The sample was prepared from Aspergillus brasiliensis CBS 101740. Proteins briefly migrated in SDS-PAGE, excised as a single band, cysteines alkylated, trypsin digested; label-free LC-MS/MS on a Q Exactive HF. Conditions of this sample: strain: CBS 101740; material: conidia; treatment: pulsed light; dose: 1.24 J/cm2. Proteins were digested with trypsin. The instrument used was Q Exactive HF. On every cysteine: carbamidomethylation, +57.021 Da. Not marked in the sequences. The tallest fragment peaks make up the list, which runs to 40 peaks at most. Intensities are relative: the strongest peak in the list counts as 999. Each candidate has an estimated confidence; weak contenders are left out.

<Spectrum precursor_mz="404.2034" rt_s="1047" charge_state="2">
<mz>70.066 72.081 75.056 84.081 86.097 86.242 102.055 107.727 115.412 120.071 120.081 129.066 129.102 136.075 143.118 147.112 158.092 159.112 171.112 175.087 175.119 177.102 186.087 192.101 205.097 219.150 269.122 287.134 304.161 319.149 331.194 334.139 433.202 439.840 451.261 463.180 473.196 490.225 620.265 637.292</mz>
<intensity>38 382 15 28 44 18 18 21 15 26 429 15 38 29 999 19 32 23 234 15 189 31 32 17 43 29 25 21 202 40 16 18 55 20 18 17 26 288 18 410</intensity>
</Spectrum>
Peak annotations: 175.119 = y(1) +R, 304.161 = y(2) +E, 433.202 = y(3) +E, 490.225 = y(4) +G, 637.292 = y(5) +F, 319.149 = y(5)++, 171.112 = b(2) +AV, 158.092 = y(1)-NH3, 287.134 = y(2)-NH3, 473.196 = y(4)-NH3, 620.265 = y(5)-NH3, 143.118 = a(2), 177.102 = int(FG-CO), 205.097 = int(FG), 334.139 = int(FGE), 463.180 = int(FGEE), 72.081 = imm. V, 102.055 = imm. E, 120.081 = imm. F
Peptide matches: {"AVFGEER": 0.99}
Modified residues: none | Chemical formula: C35H54N10O12 | Bonds covered: 5 of 6 | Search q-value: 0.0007 | Protein match: Heme haloperoxidase family profile domain-containing protein (ASPBRDRAFT_192007, A0A1L9UVW2) | Protein positions: 205-211 | Species: Aspergillus brasiliensis | Neutral mass: 806.392 Da